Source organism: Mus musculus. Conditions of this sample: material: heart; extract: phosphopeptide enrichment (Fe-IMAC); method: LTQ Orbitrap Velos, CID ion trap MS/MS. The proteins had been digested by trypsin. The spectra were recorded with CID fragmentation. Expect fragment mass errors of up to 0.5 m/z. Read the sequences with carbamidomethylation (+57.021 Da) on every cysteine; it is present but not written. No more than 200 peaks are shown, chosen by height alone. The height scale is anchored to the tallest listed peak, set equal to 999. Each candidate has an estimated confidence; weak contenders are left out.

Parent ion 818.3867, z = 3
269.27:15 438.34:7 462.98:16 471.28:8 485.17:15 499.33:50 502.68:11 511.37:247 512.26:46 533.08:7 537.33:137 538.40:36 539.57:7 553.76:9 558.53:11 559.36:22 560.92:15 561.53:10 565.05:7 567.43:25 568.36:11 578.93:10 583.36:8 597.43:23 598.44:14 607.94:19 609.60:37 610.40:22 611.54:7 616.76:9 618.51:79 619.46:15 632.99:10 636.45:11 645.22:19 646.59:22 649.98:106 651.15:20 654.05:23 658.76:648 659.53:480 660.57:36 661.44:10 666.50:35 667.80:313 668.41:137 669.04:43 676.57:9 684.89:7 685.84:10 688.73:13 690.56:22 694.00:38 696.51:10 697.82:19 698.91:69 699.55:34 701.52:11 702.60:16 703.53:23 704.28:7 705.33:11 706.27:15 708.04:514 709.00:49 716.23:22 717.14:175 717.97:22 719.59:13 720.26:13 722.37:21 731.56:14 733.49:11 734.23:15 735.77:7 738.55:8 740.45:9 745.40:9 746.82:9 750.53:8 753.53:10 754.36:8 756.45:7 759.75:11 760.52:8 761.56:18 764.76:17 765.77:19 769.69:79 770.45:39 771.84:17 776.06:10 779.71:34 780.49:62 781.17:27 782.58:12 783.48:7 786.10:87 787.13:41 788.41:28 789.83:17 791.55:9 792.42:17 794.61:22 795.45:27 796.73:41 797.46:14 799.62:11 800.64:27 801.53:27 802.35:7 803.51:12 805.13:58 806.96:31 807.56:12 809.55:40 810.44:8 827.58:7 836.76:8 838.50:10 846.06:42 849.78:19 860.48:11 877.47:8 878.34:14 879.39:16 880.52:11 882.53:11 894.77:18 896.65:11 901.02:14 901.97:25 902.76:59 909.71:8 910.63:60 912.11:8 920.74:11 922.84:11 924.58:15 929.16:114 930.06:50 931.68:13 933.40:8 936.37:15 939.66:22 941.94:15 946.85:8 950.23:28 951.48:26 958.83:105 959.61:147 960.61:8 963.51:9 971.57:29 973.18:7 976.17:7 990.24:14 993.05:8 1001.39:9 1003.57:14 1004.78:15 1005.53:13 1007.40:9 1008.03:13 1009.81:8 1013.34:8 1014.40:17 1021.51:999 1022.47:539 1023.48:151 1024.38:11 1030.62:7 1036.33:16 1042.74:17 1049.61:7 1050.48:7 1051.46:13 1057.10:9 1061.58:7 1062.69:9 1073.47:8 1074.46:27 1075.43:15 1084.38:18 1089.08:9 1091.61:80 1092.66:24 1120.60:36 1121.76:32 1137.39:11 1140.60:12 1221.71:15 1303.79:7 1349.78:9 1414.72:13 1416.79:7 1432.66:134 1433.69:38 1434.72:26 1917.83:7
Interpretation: RS(ph)DSAPPSPVSATVPEEEPPAPR [low]; RSDS(ph)APPSPVSATVPEEEPPAPR [low]; RSDSAPPS(ph)PVSATVPEEEPPAPR [very low]
Localization is not certain.
Species: Mus musculus | Neutral mass: 2452.138 Da
Annotated peaks (top candidate):
* 499.33 = b5-H3PO4
* 511.37 = y9++
* 537.33 = y5
* 538.40 = y5 iso1
* 618.51 = b13-H3PO4++
* 658.76 = b13-H2O++ or b13-NH3++
* 666.50 = y6
* 690.56 = y13++
* 708.04 = b14-H2O++
* 716.23 = b15-H3PO4++
* 717.14 = b14++
* 780.49 = b8-H3PO4
* 781.17 = b16-H3PO4++
* 786.10 = precursor-H3PO4+++
* 788.41 = y15++
* 795.45 = y7
* 929.16 = y18++
* 958.83 = b18++ or b19-H3PO4++
* 1021.51 = y9
* 1022.47 = y9 iso1
* 1074.46 = b10
* 1075.43 = b10 iso1
* 1091.61 = b21++
* 1120.60 = y10
* 1121.76 = y10 iso1
* 1432.66 = b14
* 1433.69 = b14 iso1